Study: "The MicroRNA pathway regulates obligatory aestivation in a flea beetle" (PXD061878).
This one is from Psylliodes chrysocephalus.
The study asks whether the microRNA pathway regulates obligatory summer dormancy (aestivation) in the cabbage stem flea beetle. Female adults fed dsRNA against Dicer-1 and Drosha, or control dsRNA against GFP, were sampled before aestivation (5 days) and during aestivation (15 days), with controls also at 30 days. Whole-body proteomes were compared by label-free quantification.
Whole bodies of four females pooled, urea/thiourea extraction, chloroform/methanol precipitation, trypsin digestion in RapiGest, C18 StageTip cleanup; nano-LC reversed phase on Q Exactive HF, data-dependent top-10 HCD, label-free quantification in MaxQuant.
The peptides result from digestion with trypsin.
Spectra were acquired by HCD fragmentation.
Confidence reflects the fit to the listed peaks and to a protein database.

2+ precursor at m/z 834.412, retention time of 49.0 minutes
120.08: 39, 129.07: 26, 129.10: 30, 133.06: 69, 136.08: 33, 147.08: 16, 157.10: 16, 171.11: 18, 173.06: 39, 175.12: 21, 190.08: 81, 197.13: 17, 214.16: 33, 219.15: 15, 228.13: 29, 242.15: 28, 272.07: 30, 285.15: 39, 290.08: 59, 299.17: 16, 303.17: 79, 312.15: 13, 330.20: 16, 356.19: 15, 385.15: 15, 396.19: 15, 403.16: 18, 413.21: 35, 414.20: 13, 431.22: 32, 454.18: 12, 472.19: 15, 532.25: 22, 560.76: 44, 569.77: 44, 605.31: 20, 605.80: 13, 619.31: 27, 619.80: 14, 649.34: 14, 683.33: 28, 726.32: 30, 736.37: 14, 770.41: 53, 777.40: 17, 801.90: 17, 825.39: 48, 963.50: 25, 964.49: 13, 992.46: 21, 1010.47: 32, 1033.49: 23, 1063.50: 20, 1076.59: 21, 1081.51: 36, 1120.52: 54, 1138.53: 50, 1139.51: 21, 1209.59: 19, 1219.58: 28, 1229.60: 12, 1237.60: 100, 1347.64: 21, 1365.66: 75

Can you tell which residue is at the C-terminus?
Asparagine [N].

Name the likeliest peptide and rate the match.
EC(cam)ISVHVGQAGVQIGN
Est. probability: 0.99
Not ruled out: none close

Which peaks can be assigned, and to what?
133.06,y1 +N
190.08,y2 +G
303.17,y3 +I
431.22,y4 +Q
290.08,b2 +EC(cam)
403.16,b3 +I
726.32,b6 +SVH
825.39,b7 +V
1010.47,b9 +GQ
1081.51,b10 +A
1138.53,b11 +G
569.77,b11²⁺
1237.60,b12 +V
1365.66,b13 +Q
683.33,b13²⁺
173.06,y2-NH3
285.15,y3-H2O
413.21,y4-H2O
414.20,y4-NH3
272.07,b2-H2O
385.15,b3-H2O
472.19,b4-H2O
992.46,b9-H2O
1063.50,b10-H2O
532.25,b10-H2O²⁺
1120.52,b11-H2O
560.76,b11-H2O²⁺
1219.58,b12-H2O
1347.64,b13-H2O
129.07,internal AG
129.10,internal VG-CO
157.10,internal VG
171.11,internal IG
214.16,internal QI-CO
228.13,internal VQ
242.15,internal QI
299.17,internal QIG
356.19,internal VGQA